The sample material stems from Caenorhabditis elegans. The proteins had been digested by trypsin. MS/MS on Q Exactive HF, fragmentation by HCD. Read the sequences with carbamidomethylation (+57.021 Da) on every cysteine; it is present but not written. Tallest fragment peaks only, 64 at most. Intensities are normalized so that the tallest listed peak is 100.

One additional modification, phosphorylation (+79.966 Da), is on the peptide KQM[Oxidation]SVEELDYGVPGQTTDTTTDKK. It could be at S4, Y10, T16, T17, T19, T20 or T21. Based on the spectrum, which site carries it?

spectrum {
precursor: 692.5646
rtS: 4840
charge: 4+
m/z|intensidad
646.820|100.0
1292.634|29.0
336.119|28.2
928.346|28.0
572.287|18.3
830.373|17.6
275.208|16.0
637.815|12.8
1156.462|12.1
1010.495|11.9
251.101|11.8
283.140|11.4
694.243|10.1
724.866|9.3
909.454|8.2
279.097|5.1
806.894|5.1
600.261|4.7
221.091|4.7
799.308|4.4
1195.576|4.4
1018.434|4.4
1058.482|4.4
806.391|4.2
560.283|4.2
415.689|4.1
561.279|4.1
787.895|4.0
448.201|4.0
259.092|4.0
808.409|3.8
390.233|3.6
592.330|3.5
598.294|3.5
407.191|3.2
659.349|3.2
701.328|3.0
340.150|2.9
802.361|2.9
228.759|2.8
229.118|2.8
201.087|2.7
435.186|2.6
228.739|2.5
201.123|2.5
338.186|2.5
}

Modified at S4: KQM[Oxidation]S[Phospho]VEELDYGVPGQTTDTTTDKK. When tested against b6 at 799.308, b7 at 928.346 and b9 at 1156.462, the placement at S4 holds and the placement at Y10 does not. On the basis of y12^2 at 646.820, b7 at 928.346 and y12 at 1292.634, the site that fits is S4, not T16. Agreement with y12^2 at 646.820, b7 at 928.346 and y12 at 1292.634 is found for S4 but not for T17.

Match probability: 99%
Fragment assignments: internal VE-28 201.123, internal YG 221.091, internal VE 229.118, internal DY-28 251.101, internal EE 259.092, y2 275.208, internal DY 279.097, internal PGQ 283.140, internal DYG 336.119, y6-18^2 338.186, y3 390.233, b7-98^2 415.689, internal DYGV 435.186, b5-98 572.287, y5 592.330, y11^2 598.294, internal PGQTTD 600.261, y12-18^2 637.815, y12^2 646.820, b6-98 701.328, y14^2 724.866, b6 799.308, y15^2 806.391, y15^2 13C 806.894, y7 808.409, b7-98 830.373, y8 909.454, b7 928.346, y9 1010.495, b9-98 1058.482, b9 1156.462, y11 1195.576, y12 1292.634